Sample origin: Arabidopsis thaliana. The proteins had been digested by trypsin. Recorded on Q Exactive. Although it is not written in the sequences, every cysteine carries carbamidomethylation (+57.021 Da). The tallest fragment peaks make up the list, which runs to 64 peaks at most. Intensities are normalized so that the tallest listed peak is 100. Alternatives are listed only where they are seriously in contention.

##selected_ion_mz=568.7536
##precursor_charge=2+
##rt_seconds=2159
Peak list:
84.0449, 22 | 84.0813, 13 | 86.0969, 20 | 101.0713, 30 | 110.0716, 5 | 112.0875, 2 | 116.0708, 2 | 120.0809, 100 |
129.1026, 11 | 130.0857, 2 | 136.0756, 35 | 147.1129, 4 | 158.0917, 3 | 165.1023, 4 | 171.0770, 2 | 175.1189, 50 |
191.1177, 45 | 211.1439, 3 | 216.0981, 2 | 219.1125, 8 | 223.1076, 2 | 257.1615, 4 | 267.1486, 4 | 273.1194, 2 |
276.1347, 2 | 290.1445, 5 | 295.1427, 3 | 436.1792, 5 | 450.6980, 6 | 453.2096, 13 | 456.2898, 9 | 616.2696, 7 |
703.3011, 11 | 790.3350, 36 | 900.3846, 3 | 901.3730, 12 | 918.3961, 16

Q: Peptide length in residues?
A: The peptide has 9 residues.

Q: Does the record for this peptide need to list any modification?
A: No, none.

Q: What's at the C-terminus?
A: R, that is, arginine.

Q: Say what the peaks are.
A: 175.1189 y1+, 290.1445 y2+, 453.2096 y3+, 616.2696 y4+, 703.3011 y5+, 790.3350 y6+, 918.3961 y7+, 219.1125 b2+, 158.0917 y1-NH3+, 273.1194 y2-NH3+, 436.1792 y3-NH3+, 900.3846 y7-H2O+, 901.3730 y7-NH3+, 450.6980 y7-H2O++, 191.1177 a2+, 216.0981 internal-QS, 276.1347 internal-FQ, 84.0449 immonium Q-NH3, 101.0713 immonium Q, 112.0875 immonium R-NH3, 120.0809 immonium F, 136.0756 immonium Y

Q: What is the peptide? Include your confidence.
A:
  AFQSSYYDR | near certain

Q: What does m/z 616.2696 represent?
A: The m/z 616.2696 peak is y4+, meaning the last 4 residues (YYDR), charge 1+.